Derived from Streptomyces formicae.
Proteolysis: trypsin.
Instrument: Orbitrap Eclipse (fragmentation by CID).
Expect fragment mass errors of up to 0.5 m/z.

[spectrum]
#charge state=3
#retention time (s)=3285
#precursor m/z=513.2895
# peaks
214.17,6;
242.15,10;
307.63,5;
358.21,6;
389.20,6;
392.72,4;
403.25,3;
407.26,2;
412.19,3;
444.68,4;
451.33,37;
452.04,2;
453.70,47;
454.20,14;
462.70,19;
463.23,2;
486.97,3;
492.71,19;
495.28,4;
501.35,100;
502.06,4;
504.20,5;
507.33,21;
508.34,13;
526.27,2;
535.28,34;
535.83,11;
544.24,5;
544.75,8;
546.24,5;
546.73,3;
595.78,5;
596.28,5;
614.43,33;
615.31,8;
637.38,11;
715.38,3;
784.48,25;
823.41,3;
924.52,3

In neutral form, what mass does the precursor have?
Taking the proton mass 1.00728 off the m/z and then multiplying by 3 gives 1536.847 Da.

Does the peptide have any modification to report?
Modified: yes (a TMTpro tag on the N-terminus, carbamidomethylation on C3 and a TMTpro tag on K8).

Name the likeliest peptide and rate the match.
[+304.2071]-SIC[+57.0215]GTTYK[+304.2071] (confident)

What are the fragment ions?
358.21 is y3 2+ | 403.25 is b5-H2O 2+ | 412.19 is b5 2+ | 451.33 is y1 | 453.70 is b6-H2O 2+ | 462.70 is b6 2+ | 507.33 is precursor-H2O 3+ | 535.28 is b7-H2O 2+ | 544.24 is b7 2+ | 596.28 is y2-H2O | 614.43 is y2 | 615.31 is y2 isotope | 637.38 is a3 | 715.38 is y3 | 823.41 is b5 | 924.52 is b6